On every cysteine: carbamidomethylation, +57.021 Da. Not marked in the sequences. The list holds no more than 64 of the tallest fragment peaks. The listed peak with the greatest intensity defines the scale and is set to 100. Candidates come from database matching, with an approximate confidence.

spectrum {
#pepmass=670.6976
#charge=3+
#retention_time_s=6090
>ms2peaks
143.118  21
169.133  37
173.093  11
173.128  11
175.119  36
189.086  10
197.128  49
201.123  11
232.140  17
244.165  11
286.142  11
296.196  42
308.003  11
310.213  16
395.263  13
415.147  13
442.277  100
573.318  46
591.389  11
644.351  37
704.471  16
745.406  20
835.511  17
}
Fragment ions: [(175.119, "y1 +R"), (232.140, "y2 +G"), (442.277, "y4 +PI"), (573.318, "y5 +M"), (644.351, "y6 +A"), (745.406, "y7 +T"), (197.128, "b2 +VP"), (296.196, "b3 +V"), (395.263, "b4 +V"), (591.389, "b6 +PV"), (704.471, "b7 +I"), (835.511, "b8 +M"), (169.133, "a2"), (173.093, "internal TA"), (310.213, "internal PVI")]
Call: VPVVPVIMVDTDTAMPIGR
Confidence in the match: secure
Also possible: none
Mods: none; Chemical formula: C89H152N22O26S2; Monoisotopic mass: 2009.0690 Da; Precursor mass error: +1.0 ppm; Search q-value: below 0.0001; Order taken from the database: V1-P2, P5-V6, V9-D12, P16-I17

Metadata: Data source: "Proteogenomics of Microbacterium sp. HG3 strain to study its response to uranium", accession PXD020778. Sampled organism(s): Microbacterium sp. Conditions of this sample: strain: HG3. Proteolysis was carried out with trypsin. Instrument of acquisition: Q Exactive HF.